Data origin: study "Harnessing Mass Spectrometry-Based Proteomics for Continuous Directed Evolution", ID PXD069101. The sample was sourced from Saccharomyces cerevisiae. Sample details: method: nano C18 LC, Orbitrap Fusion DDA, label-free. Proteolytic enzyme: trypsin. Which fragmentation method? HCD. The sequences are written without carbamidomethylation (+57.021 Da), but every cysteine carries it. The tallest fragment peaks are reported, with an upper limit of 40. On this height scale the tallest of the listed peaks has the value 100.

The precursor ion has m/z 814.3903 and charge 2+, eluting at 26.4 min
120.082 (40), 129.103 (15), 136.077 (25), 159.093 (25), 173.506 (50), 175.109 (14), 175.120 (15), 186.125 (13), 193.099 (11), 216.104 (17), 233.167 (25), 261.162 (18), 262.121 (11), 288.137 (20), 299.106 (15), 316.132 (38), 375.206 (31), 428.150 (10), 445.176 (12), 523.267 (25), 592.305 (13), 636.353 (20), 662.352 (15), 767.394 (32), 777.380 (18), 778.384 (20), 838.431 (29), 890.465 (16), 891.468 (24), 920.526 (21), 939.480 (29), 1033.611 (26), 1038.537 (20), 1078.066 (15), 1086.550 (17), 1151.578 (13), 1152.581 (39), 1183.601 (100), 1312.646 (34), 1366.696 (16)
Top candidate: WEEPFTAMIYANR (confidence 0.99)
Modified residues: none; Elemental formula: C75H106N18O21S; Precursor mass error: +9.8 ppm; Intensity explained: 50%; Protein's organism: Saccharomyces cerevisiae; Measured neutral mass: 1626.766 Da
Fragment annotation: F immonium at 120.082, Y immonium at 136.077, W immonium at 159.093, y1 at 175.120, a2 at 288.137, b2 at 316.132, b3 at 445.176, y4 at 523.267, y10^2 at 592.305, y5 at 636.353, y6 at 767.394, y7 at 838.431, y8 at 939.480, y9 at 1086.550, y10 at 1183.601, y11 at 1312.646